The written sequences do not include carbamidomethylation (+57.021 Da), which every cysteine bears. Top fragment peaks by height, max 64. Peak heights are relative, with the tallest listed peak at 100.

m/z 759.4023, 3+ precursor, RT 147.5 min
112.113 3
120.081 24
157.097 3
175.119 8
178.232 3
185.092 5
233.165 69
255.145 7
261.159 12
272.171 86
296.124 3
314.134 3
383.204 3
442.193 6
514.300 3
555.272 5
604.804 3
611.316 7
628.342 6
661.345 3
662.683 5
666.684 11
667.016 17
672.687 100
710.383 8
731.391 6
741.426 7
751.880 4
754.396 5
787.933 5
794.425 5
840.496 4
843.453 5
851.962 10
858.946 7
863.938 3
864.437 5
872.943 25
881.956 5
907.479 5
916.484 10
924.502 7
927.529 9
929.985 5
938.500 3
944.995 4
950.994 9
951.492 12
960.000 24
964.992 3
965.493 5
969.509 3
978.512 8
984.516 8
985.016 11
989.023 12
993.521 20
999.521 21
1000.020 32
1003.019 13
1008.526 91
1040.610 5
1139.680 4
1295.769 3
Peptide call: no confident match
Neutral mass: 2275.185 Da

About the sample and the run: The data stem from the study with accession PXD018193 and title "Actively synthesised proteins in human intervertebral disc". The sample material stems from Homo sapiens. Recorded for this sample: material: annulus fibrosus; treatment: ex vivo explant culture with heavy arginine and lysine in hypoxia (1% oxygen); time: 7 days; medium: arginine- and lysine-free alpha-MEM with 10% dialysed FBS, Arg6 and Lys4. The digest was prepared with trypsin. The spectra come from Orbitrap Fusion Lumos, and fragmentation was by HCD.